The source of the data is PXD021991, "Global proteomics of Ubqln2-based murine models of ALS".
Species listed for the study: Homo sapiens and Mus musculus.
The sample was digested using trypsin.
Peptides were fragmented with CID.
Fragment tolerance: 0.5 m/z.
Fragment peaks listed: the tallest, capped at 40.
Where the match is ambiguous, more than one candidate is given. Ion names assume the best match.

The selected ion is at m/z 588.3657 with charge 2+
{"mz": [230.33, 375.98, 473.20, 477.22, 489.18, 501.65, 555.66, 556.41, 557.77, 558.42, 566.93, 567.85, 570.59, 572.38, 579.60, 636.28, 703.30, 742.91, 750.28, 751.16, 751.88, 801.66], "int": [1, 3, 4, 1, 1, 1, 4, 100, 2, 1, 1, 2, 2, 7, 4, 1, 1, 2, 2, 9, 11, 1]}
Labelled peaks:
375.98	y(1)
473.20	y(2)
556.41	b(4)
First choice: [TMT6plex]-GLGVM[Oxidation]PK[TMT6plex], likely, 70%; or [TMT6plex]-GIGVM[Oxidation]PK[TMT6plex], unlikely, 5%
Neutral mass: 1174.717 Da